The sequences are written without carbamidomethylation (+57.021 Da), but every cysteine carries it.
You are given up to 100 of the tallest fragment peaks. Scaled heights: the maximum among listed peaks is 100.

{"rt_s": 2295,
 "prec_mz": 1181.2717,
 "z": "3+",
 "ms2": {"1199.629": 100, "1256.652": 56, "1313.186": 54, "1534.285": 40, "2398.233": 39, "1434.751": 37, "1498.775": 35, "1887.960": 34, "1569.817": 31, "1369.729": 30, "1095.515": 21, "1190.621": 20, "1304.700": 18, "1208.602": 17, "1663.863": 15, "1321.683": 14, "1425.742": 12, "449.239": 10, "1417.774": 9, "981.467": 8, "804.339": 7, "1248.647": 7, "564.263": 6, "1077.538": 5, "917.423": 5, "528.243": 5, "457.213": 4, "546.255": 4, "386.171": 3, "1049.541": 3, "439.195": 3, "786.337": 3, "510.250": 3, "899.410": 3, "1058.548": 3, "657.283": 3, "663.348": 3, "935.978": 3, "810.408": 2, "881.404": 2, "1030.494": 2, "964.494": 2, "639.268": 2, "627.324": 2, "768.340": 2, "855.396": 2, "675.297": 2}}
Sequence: GTSSAAAEEIINPSVQVSHTQLLINGNFVDSASGK
Estimated confidence: very strong
Mods: none
Elemental formula: C151H245N43O55
Monoisotopic mass: 3540.7696 Da
Cleavages seen: 18 of 34
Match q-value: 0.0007
Fragment matches: 386.171 [b5-H2O], 449.239 [y5], 528.243 [b7-H2O], 546.255 [b7], 564.263 [y6], 657.283 [b8-H2O], 675.297 [b8], 786.337 [b9-H2O], 804.339 [b9], 810.408 [y8], 899.410 [b10-H2O], 917.423 [b10], 935.978 [y18-NH3 2+], 981.467 [y10], 1030.494 [b11], 1049.541 [y20-NH3 2+], 1095.515 [y11], 1190.621 [y23-H2O 2+], 1199.629 [y23 2+], 1208.602 [y12], 1256.652 [y24 2+], 1313.186 [y25 2+], 1321.683 [y13], 1369.729 [y26 2+], 1425.742 [y27-NH3 2+], 1434.751 [y14], 1498.775 [y28 2+], 1534.285 [y29 2+], 1569.817 [y30 2+], 1663.863 [y16], 1887.960 [y18], 2398.233 [y23]

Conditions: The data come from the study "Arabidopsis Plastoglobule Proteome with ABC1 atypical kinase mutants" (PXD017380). The analysed material came from Arabidopsis thaliana. Conditions of this sample: strain: Col-0; time: 2.5 weeks growth; medium: soil, 16 hour photoperiod. Proteolysis was carried out with trypsin. These spectra were measured on Q Exactive.